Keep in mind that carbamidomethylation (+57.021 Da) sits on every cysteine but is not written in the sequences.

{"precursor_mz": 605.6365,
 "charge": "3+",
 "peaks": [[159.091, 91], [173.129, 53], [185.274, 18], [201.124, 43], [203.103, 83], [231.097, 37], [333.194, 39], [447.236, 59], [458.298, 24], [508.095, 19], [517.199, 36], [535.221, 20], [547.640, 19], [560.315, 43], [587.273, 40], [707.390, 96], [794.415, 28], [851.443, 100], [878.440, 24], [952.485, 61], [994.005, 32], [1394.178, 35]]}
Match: TEQEVYLTGSFINWK
Certainty: 99%
Next best: -
Mass error: -0.5 ppm; Bonds covered: 9 of 14; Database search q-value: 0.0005; Protein match: AMPK1_CBM domain-containing protein (CELE_F46H5.7, H2L049); Protein positions: 507-521; Species: Caenorhabditis elegans; Termini: one end was not made by the enzyme
Peak assignments: y7 = 851.443, y5 = 707.390, imm W = 159.091, a2 = 203.103, y8 = 952.485, y3 = 447.236, y4 = 560.315, b5 = 587.273, y2 = 333.194, b2 = 231.097, y6 = 794.415

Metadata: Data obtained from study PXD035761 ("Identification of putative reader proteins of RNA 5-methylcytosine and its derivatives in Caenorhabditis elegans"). Material from Caenorhabditis elegans was analysed. Experimental condition: material: whole worm lysate, RNA bait pulldown; time: gravid adult; medium: NGM plates with E. coli HB101. Proteins were digested with trypsin. MS instrument: Q Exactive. Fragments with a clear isotope pattern were recalculated as singly charged ions.